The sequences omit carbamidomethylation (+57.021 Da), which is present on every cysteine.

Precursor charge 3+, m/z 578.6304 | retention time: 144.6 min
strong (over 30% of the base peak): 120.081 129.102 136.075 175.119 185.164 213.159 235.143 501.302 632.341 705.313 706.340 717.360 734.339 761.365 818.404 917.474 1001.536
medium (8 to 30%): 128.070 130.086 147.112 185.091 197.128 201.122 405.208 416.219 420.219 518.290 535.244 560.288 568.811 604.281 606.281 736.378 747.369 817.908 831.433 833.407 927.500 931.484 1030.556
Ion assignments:
129.10: y1-H2O+
130.09: y1-NH3+
147.11: y1+
185.16: a2+
213.16: b2+
501.30: y4+
632.34: y5+
747.37: y6+
761.37: y13++
817.91: y14++
818.40: y7+
917.47: y8+
1030.56: y9+
Best candidate: VLTTECIVADMPEKK [firm]
Share of listed intensity explained: 41%
Bond coverage: 9 of 14
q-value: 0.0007
Measured neutral mass: 1732.869 Da
Cleavage: one end was not made by the enzyme
Order taken from the database: T3-C6, P12-K14

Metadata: Sample details: organism: Synechococcus; treatment: cyanophage infection. Proteins were proteolysed with trypsin. Measured on Q Exactive (HCD).